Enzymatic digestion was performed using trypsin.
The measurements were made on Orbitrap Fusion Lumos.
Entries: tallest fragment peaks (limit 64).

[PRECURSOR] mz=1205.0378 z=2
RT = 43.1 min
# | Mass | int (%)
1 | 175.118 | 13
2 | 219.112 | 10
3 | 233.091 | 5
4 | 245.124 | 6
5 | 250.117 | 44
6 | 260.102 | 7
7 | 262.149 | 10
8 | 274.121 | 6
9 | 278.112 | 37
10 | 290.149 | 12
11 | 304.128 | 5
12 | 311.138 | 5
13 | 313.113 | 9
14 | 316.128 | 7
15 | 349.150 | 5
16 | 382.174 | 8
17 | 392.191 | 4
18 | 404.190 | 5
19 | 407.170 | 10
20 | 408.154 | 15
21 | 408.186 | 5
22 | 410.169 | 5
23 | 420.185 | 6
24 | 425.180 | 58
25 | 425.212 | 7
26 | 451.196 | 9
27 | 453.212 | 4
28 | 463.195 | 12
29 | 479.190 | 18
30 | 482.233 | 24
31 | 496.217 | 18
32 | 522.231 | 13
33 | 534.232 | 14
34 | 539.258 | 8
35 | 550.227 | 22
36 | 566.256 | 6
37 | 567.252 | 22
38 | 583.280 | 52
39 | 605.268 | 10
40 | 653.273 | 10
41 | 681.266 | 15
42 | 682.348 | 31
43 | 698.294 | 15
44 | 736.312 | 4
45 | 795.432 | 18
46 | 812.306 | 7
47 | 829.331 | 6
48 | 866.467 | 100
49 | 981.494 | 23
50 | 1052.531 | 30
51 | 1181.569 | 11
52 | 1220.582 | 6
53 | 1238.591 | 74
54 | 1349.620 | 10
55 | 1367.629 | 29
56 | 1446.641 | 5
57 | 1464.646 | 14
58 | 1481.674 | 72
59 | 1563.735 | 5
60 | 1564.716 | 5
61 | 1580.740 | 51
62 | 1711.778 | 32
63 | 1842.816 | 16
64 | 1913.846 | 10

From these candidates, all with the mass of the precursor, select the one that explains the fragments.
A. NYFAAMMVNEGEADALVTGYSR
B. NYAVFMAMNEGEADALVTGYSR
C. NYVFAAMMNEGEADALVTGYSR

Candidate A: NYFAAMMVNEGEADALVTGYSR.

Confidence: almost certain
Peak annotations:
175.118,y1
219.112,internal FA
245.124,y2-NH3
250.117,a2
260.102,b2-H2O
262.149,y2
274.121,internal AAM
278.112,b2
290.149,internal FAA
311.138,internal YF
382.174,internal YFA
407.170,b3-H2O
408.154,b3-NH3
408.186,y3-NH3
425.180,b3
425.212,y3
453.212,internal YFAA
479.190,b4-NH3
482.233,y4
496.217,b4
539.258,a5
550.227,b5-NH3
566.256,y5-NH3
567.252,b5
583.280,y5
681.266,b6-NH3
682.348,y6
698.294,b6
795.432,y7
812.306,b7-NH3
829.331,b7
866.467,y8
981.494,y9
1052.531,y10
1181.569,y11
1220.582,y12-H2O
1238.591,y12
1349.620,y13-H2O
1367.629,y13
1464.646,y14-NH3
1481.674,y14
1580.740,y15
1711.778,y16
1842.816,y17
1913.846,y18